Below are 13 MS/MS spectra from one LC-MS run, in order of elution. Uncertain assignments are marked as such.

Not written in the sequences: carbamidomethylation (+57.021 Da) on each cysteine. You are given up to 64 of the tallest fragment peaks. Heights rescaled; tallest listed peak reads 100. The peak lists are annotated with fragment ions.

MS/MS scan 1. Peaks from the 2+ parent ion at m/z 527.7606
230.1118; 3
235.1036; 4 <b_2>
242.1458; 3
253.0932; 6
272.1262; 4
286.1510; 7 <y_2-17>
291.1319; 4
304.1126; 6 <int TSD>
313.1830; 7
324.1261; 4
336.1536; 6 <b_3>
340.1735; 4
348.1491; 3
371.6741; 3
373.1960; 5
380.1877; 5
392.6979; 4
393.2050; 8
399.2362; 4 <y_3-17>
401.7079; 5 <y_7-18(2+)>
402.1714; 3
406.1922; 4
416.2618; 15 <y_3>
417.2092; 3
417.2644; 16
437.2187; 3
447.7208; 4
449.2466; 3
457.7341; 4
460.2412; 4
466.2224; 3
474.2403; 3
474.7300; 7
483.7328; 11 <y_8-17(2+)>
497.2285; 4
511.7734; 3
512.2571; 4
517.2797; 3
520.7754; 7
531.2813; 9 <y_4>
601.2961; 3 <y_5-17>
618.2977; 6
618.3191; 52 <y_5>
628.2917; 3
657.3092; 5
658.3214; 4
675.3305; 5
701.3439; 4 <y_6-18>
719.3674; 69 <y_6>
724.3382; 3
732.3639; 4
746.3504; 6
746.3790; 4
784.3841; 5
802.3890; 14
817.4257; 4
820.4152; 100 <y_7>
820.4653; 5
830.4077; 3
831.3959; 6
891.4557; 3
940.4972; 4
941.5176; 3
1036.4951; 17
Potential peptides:
  AYTTSDLQR (0.99)
Mods: none
Observed mass: 1053.507 Da

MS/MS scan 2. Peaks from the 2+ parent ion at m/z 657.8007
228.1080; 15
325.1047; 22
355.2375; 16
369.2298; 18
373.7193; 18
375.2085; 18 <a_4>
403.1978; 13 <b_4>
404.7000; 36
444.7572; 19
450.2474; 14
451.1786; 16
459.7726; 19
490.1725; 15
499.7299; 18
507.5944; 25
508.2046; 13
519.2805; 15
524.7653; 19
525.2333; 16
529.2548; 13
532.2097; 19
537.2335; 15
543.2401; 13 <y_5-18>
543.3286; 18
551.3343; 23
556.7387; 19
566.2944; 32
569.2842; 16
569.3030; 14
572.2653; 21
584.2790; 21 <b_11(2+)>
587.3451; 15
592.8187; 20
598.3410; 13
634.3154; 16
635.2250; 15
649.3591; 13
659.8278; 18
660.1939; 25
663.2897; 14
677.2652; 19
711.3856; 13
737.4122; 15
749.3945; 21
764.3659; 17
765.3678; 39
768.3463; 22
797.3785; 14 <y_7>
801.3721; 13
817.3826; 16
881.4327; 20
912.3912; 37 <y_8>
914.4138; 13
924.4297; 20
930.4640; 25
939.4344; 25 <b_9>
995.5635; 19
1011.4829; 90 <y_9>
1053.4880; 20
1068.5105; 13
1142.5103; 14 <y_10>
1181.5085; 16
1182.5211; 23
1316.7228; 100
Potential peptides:
  TAMVDVHGQLDE (0.99)
Mods: none
Observed mass: 1313.587 Da

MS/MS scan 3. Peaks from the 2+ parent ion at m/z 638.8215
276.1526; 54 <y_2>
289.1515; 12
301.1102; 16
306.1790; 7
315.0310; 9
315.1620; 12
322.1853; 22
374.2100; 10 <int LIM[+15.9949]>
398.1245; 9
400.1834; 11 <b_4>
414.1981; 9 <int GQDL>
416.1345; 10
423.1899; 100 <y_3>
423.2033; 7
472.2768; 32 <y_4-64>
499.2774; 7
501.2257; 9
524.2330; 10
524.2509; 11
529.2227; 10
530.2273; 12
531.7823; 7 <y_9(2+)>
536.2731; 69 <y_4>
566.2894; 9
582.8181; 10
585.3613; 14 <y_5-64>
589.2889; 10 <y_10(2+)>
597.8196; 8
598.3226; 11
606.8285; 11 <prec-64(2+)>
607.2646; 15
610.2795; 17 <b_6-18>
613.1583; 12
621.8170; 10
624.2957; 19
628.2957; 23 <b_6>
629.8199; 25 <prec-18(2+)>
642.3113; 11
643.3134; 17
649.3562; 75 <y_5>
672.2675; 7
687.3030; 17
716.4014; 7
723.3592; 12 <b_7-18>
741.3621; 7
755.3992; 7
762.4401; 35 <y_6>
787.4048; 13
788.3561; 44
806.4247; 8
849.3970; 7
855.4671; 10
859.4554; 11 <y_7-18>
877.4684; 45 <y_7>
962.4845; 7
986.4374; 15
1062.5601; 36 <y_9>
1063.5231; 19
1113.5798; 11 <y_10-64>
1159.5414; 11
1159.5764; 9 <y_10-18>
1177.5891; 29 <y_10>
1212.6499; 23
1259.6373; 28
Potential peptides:
  VDGQDLLIM[+15.9949]KE (0.99)
Mods: oxidation on M9
Observed mass: 1275.628 Da

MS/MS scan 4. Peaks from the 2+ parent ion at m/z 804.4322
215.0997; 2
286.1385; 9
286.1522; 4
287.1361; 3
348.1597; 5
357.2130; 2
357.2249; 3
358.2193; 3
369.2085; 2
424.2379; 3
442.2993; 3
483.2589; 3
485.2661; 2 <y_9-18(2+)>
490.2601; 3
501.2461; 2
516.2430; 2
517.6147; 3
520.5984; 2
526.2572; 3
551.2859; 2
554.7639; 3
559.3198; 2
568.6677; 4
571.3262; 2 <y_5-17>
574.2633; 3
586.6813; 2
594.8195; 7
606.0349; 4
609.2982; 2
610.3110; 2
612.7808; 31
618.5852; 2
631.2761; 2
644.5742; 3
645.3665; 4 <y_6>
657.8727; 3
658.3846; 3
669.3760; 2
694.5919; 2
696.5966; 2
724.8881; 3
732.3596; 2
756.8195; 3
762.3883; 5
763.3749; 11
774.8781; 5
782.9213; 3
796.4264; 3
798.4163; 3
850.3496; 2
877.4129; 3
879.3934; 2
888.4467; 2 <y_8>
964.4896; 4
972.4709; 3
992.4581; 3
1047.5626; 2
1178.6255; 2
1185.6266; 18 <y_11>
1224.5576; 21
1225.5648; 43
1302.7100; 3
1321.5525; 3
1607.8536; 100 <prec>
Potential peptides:
  FFKPTVQDGNSVLR (0.40)
Observed mass: 1606.850 Da

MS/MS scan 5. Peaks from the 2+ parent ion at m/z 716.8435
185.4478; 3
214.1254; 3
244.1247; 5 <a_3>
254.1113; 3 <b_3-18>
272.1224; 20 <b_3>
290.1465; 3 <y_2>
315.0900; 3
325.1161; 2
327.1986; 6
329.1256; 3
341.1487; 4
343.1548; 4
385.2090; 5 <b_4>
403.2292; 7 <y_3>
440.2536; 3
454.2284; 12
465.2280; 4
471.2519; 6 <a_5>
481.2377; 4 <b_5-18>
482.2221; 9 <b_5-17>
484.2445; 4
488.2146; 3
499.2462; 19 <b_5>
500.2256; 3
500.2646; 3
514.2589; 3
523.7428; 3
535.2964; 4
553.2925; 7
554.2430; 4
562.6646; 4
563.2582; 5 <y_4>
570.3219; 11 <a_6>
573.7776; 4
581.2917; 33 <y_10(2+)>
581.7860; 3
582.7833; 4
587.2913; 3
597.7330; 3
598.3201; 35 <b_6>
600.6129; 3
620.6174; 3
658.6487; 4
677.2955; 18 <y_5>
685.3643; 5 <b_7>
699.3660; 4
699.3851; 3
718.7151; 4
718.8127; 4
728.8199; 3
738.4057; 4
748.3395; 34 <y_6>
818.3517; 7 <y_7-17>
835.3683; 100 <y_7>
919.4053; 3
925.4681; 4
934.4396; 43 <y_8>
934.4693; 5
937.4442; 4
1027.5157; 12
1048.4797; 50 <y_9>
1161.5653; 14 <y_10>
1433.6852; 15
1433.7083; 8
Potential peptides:
  DGVLNVSANCIDR (0.99)
Mods: only the fixed ones
Observed mass: 1431.672 Da

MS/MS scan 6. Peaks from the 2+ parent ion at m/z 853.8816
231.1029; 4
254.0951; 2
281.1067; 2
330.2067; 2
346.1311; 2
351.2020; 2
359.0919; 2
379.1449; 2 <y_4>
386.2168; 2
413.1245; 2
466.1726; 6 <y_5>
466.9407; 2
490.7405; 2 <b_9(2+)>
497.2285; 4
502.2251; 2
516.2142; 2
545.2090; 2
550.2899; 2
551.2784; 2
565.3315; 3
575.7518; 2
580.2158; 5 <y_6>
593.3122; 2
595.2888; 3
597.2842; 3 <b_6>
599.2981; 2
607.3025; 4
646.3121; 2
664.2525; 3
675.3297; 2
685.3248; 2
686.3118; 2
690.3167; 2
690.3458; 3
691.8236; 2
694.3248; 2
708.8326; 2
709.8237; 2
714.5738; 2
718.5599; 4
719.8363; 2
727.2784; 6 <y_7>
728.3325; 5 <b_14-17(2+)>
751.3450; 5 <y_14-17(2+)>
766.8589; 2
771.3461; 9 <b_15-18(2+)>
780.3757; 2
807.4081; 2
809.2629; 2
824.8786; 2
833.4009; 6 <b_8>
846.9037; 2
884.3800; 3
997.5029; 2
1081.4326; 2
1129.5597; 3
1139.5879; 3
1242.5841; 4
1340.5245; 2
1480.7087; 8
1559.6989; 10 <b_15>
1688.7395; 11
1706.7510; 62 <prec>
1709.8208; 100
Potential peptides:
  MGGHLTHVFFNSSGSE (0.85)
Mods: none
Observed mass: 1705.749 Da

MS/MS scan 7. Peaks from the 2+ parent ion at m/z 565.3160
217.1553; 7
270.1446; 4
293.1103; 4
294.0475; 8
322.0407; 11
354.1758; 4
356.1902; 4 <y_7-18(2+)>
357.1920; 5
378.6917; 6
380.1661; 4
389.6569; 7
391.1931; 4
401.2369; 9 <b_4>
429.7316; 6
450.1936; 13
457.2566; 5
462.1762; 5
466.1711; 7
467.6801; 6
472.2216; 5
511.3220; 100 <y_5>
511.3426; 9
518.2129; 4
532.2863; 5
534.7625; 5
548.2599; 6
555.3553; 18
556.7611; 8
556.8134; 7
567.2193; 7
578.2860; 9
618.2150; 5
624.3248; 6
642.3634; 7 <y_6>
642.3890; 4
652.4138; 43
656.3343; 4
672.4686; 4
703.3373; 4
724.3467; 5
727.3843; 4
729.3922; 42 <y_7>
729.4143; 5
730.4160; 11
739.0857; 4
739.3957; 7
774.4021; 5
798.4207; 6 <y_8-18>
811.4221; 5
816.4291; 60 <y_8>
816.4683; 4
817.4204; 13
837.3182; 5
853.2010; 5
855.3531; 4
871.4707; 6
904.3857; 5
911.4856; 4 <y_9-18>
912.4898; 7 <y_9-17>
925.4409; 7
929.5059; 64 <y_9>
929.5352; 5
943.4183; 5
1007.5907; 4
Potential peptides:
  SILSSMPPAVK (0.99)
Mods: none
Observed mass: 1128.617 Da

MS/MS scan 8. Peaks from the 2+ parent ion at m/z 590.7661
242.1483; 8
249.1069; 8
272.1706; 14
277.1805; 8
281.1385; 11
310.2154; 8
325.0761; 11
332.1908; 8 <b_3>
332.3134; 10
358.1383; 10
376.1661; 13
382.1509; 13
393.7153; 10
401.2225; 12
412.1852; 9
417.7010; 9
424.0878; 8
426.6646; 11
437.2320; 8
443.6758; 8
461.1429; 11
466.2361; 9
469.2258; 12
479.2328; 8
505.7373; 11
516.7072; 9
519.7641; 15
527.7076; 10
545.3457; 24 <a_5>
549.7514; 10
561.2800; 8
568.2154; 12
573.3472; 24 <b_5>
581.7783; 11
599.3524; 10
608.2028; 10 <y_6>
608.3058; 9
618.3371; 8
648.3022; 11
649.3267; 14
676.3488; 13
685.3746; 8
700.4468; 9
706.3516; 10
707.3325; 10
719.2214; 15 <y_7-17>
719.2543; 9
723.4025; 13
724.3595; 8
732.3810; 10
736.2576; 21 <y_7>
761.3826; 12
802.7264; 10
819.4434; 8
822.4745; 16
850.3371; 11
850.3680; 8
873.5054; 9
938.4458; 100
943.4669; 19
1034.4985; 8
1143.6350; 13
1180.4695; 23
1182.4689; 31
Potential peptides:
  AFLLQGGDCAE (0.60)
Observed mass: 1179.518 Da

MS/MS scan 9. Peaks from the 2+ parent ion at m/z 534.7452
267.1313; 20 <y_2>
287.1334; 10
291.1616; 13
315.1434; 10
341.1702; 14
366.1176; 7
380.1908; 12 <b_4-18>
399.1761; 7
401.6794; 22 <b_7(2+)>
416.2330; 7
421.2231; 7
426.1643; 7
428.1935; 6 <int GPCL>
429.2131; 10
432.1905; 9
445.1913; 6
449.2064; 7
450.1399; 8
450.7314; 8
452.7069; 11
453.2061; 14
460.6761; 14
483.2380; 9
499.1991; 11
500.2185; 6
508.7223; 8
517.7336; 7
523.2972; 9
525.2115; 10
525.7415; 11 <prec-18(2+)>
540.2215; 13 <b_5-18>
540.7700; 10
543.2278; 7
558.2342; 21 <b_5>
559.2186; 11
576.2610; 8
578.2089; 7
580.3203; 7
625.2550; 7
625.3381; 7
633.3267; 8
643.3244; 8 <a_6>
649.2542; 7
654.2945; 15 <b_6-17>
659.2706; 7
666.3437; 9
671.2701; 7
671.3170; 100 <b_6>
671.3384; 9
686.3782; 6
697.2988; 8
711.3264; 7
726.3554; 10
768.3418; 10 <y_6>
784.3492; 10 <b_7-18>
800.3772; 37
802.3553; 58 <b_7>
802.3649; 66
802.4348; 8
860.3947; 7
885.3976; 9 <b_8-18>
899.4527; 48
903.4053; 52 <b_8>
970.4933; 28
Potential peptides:
  KDGPCLMTF (0.98)
Mods: only the fixed ones
Observed mass: 1067.476 Da

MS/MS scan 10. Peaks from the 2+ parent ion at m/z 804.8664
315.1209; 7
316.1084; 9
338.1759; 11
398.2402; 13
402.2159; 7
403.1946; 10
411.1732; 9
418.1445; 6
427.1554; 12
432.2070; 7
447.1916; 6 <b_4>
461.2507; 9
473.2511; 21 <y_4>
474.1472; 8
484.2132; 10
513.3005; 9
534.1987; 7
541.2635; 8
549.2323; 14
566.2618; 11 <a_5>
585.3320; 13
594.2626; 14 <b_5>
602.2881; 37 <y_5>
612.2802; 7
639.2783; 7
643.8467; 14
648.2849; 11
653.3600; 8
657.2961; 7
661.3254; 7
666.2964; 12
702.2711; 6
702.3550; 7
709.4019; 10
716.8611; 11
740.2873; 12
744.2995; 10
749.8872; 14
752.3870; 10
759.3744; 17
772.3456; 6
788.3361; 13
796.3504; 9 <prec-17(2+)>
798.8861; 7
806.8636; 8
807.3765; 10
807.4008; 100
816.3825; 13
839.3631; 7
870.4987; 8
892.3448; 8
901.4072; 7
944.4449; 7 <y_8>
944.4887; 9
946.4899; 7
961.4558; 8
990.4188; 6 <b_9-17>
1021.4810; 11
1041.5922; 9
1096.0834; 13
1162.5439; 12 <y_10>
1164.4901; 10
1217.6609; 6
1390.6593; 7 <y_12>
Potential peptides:
  SMLDFAENVEPNSR (0.90)
Mods: none
Observed mass: 1607.718 Da

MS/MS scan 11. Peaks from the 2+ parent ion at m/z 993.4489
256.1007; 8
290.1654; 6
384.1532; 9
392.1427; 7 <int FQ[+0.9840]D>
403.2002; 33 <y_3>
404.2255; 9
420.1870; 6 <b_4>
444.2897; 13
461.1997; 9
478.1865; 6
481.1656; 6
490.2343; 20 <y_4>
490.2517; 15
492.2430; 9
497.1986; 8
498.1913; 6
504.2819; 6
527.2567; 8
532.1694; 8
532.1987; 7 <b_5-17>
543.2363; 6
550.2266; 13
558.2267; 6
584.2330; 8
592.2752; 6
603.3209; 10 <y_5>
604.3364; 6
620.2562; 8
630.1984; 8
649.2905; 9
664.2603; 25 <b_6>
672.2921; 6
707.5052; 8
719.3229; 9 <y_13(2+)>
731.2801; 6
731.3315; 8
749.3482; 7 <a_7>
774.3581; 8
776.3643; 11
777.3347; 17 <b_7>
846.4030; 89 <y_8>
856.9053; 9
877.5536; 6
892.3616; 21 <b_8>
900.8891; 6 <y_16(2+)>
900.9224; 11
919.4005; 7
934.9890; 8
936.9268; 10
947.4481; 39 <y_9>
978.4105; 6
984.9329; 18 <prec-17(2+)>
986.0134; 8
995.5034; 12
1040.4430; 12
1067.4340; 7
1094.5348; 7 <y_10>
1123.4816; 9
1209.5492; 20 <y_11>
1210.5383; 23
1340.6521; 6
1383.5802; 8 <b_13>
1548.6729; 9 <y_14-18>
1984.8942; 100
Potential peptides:
  NASFQ[+0.9840]DIDFTGADISNNR (0.75)
  N[+0.9840]ASFQDIDFTGADISNNR (0.20)
Observed mass: 1984.883 Da

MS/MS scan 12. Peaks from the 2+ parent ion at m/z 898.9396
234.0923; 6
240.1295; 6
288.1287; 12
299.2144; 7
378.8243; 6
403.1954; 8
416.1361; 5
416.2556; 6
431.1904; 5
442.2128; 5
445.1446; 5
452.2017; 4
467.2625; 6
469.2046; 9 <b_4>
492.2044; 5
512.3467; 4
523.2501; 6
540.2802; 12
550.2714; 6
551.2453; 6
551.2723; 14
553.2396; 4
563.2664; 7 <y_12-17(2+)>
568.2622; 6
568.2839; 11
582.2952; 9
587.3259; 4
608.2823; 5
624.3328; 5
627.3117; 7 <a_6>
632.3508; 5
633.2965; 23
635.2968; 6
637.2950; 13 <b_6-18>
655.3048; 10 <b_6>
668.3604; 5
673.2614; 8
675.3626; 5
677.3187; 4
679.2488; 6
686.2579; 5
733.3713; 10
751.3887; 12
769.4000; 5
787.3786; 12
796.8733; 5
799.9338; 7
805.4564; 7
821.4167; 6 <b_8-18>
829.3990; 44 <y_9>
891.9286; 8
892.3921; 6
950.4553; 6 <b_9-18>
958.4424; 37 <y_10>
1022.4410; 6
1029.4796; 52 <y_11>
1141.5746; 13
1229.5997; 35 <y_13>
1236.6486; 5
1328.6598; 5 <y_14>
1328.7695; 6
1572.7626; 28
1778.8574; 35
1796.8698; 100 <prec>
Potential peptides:
  YGFTVSIAEPVAGGDGEK (0.90)
Mods: none
Observed mass: 1795.865 Da

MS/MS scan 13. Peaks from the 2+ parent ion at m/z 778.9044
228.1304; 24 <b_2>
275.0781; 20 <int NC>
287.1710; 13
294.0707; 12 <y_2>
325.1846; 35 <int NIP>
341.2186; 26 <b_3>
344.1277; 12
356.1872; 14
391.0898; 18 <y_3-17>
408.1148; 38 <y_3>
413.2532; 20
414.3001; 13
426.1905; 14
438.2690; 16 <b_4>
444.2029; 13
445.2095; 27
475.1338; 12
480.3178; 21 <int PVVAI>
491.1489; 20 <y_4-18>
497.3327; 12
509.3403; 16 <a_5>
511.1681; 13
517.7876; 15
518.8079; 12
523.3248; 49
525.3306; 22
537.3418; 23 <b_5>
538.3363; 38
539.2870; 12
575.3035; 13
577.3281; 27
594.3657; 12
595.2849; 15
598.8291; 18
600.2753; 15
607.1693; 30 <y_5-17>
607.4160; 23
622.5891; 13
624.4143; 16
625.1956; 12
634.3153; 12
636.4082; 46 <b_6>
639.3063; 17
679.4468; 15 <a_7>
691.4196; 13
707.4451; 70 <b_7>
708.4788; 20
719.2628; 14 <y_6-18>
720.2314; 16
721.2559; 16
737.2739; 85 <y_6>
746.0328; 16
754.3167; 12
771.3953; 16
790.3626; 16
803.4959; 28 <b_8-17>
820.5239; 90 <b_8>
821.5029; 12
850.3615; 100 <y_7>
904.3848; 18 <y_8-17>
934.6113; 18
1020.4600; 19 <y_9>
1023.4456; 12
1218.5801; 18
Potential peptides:
  LNIPVVAILDTNCD (0.99)
Mods: only the fixed ones
Observed mass: 1555.794 Da

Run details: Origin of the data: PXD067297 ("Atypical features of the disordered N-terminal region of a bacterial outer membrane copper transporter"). Sample species: Caulobacter vibrioides NA1000. Sample details: strain: NA1000; medium: PYE. Digestion: trypsin. The mass spectrometer used for acquisition was timsTOF Pro.